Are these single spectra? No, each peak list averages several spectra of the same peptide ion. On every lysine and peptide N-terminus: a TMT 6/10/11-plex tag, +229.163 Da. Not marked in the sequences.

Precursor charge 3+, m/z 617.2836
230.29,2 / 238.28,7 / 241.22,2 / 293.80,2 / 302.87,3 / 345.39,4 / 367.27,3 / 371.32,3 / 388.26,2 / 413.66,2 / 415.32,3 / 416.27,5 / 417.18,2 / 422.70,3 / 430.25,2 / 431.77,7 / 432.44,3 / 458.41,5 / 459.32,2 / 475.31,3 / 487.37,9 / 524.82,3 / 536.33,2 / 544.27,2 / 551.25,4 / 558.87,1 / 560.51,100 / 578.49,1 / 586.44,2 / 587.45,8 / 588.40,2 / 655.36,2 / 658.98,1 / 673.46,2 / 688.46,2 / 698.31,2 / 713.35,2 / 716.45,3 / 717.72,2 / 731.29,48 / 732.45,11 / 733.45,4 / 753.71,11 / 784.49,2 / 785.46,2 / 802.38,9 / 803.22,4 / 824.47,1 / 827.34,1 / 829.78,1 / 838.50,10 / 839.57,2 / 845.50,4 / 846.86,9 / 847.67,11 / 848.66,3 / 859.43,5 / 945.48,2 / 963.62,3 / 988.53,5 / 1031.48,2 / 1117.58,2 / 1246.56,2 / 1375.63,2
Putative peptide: DAAEDAGEEEESGRR (confidence 0.99)
Elemental formula: C69[13C]4H117N22[15N]O33 | Cleavages seen: 11 of 14
Assignments: y4++ 238.28, y5++ 302.87, b1 345.39, y6++ 367.27, y3-NH3 371.32, b2 416.27, b2 iso1 417.18, y7-H2O++ 422.70, y7++ 431.77, y4 475.31, b3 487.37, y9++ 524.82, y10++ 560.51, y5-NH3 587.45, y12-H2O++ 673.46, b5-H2O 713.35, y6-NH3 716.45, b5 731.29, b5 iso1 732.45, y14++ 753.71, b6 802.38, b6 iso1 803.22, b14++ 838.50, y7-NH3 845.50, b7 859.43, b8 988.53, b9 1117.58, b10 1246.56, b11 1375.63

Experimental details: Sample species: Zea mays. The peptide ions were fragmented by CID. Expect fragment mass errors of up to 0.5 m/z.